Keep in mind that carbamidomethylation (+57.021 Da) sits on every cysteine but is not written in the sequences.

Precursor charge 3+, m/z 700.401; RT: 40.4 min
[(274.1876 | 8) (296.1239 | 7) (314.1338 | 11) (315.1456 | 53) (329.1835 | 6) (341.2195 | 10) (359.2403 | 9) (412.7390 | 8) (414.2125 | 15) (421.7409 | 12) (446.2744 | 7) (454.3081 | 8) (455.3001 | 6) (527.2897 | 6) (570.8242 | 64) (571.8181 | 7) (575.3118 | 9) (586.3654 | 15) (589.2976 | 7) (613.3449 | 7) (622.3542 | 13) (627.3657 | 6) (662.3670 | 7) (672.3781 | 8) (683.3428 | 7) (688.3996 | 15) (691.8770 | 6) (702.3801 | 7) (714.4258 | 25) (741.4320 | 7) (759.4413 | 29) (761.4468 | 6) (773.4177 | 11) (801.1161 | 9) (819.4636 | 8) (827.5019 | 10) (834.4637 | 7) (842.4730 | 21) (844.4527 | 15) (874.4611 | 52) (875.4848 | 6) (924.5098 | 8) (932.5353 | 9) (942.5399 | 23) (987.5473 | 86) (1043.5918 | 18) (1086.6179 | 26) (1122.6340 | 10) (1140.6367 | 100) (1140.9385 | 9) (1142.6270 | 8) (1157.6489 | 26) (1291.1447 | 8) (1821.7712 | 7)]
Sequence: QVLLFSATVPTDIQNLIAR
Posterior probability: 99%
Alternatives: none found
Modifications: none
Formula: C95H159N25O28
Intensity explained: 48%
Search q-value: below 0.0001
Neutral mass: 2098.181 Da
Assignments:
mz,ion
296.1239,internal-PTD-H2O
314.1338,internal-PTD
341.2195,b3
359.2403,y3
454.3081,b4
455.3001,y4-NH3
570.8242,y10++
586.3654,y5
662.3670,y12-NH3++
688.3996,b6
714.4258,y6
741.4320,b7-H2O
759.4413,b7
827.5019,y7
842.4730,b8-H2O
924.5098,y8-H2O
942.5399,y8
1043.5918,y9
1122.6340,y10-H2O
1140.6367,y10
1157.6489,b11

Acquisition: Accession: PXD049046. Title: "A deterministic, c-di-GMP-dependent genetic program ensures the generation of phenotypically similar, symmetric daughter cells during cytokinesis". Sample organism: Myxococcus xanthus. Recorded for this sample: material: cells; treatment: biotin 100 µM and cephalexin 35 µg/ml; time: 4 h; medium: 1% CTT liquid medium; extract: streptavidin enrichment of biotinylated proteins, on-bead tryptic digest. Digestion: trypsin. Spectra were acquired by HCD fragmentation; the instrument was Orbitrap Exploris 480.